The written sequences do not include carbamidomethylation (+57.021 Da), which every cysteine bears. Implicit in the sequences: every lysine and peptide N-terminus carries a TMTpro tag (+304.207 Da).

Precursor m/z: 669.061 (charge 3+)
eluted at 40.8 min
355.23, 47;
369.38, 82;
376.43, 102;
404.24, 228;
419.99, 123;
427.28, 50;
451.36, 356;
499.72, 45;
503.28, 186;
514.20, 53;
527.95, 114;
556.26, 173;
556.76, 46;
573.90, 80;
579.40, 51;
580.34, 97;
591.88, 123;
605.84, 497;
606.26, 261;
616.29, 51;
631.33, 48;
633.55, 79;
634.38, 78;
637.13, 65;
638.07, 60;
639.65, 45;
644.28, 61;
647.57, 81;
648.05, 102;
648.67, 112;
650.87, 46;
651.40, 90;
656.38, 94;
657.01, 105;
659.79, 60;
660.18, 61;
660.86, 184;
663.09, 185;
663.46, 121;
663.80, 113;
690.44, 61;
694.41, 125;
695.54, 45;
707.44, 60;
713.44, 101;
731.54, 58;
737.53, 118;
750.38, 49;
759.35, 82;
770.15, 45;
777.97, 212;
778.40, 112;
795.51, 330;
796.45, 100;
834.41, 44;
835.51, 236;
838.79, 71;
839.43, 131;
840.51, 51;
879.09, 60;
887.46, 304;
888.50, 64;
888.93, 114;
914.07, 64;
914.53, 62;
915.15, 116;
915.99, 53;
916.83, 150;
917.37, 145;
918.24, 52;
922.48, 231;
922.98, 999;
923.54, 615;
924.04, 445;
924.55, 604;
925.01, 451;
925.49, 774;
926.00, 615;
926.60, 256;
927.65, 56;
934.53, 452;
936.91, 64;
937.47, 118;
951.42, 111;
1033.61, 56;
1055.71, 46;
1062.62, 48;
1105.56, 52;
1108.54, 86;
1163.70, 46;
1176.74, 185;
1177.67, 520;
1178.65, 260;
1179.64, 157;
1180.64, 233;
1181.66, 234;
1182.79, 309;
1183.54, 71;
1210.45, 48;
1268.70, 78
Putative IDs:
- KTSEGVTNEK (confidence 99%)
PTMs: only the fixed ones | Theoretical neutral mass: 2004.1673 Da | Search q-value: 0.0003 | Protein's organism: Homo sapiens | Observed mass: 2004.161 Da | Order not fixed by the main ion series: none
Marked peaks: b1^2+ at 369.38 | b2^2+ at 419.99 | y1 at 451.36 | b4^2+ at 527.95 | b5^2+ at 556.26 | y2 at 580.34 | b6^2+ at 605.84 | b7-H2O^2+ at 647.57 | b7^2+ at 656.38 | precursor-H2O^3+ at 663.46 | y3 at 694.41 | y3 isotope at 695.54 | b8^2+ at 713.44 | b1 at 737.53 | b9^2+ at 777.97 | y4 at 795.51 | y4 isotope at 796.45 | b2 at 838.79 | b3 at 925.49 | y6 at 951.42 | y9 at 1268.70

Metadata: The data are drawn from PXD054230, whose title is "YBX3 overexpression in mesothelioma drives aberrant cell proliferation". This sample is of Homo sapiens origin. Digestion enzyme: trypsin. Acquisition: CID on Orbitrap Fusion Lumos. Low-resolution MS/MS; allow 0.5 m/z on fragment masses.